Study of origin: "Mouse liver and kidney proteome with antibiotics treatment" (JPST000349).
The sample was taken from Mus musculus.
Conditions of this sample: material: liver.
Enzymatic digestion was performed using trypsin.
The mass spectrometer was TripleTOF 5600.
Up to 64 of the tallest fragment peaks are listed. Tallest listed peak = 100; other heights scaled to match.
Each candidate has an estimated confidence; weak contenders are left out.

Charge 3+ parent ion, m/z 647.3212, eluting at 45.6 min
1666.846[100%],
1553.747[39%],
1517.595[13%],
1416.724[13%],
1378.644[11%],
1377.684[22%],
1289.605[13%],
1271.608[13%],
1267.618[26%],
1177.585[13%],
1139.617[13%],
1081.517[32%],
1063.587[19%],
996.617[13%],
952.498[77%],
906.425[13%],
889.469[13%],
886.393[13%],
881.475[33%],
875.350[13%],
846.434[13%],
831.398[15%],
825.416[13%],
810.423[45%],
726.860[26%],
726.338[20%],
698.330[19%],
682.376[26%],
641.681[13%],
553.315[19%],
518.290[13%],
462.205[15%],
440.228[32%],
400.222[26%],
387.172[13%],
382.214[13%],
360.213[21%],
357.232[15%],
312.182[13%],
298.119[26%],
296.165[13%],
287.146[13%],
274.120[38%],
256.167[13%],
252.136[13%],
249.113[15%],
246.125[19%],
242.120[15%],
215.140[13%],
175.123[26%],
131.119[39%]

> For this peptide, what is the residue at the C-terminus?
Arginine [R].

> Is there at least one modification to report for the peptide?
Yes, record carbamidomethylation on C2.

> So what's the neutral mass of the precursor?
Subtract 1.00728 from the m/z and multiply the result by 3: 1938.942 Da.

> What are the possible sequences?
  LC[+57.0215]LTGQWEAAQELQHR (99%)

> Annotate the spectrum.
y2 312.182
y3 440.228
y4 553.315
y5 682.376
y6 810.423
y7 881.475
y8 952.498
y9 1081.517
y10 1267.618
y11 2+ 698.330
y12 2+ 726.860
y13 1553.747
y14 1666.846
b2 274.120
y11-H2O 1377.684
y11-NH3 1378.644
y14-NH3 2+ 825.416
a2 246.125
int(LT) 215.140
int(LTGQ) 400.222

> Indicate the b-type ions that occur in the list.
b2.

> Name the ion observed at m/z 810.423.
m/z 810.423, ion y6, the last 6 residues (QELQHR), charge 1+.

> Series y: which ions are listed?
y2, y3, y4, y5, y6, y7, y8, y9, y10, y11, y12, y13 and y14.

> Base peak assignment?
m/z 1666.846 is labelled y14, which refers to the last 14 residues (LTGQWEAAQELQHR), charge 1+.